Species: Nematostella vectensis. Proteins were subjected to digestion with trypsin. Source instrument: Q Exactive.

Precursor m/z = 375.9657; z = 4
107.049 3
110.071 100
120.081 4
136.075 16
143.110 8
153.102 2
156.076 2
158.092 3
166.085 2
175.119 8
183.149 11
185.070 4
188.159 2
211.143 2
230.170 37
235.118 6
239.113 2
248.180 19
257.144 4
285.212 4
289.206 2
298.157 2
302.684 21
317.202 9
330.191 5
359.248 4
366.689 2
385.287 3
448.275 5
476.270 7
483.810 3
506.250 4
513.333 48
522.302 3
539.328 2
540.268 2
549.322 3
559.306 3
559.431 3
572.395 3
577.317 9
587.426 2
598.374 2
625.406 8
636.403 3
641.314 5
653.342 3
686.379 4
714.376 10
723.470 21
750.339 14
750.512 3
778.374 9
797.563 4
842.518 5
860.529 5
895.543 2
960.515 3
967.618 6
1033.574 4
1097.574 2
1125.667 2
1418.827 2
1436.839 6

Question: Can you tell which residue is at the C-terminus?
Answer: K, lysine.

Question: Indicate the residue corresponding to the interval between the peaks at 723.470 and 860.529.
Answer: Gap 137.059: histidine (H), residue mass 137.059.

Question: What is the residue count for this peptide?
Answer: Residues: 8.

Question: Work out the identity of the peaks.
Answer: 110.071 = Imm-H, 513.333 = y2, 230.170 = tag ion, 723.470 = y4, 136.075 = Imm-Y, 183.149 = PL-CO internal, 714.376 = b4-CH4SO, 577.317 = b3-CH4SO, 778.374 = b4, 476.270 = b2-CH4SO, 235.118 = HP internal, 860.529 = y5, 641.314 = b3, 359.248 = y1-NH3, 211.143 = PL internal, 239.113 = TH internal, 540.268 = b2

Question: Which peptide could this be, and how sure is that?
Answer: [TMT6plex]-M[Oxidation]YTHPLHK[TMT6plex]
Posterior probability: 95%

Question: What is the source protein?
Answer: Exosome RNA helicase MTR4 (NEMVEDRAFT_v1g234599, A7RX65), residues 793 to 800.

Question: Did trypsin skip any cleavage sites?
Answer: None present.

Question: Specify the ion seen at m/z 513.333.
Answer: Assignment for m/z 513.333: y2, i.e. the last 2 residues (HK), charge 1+.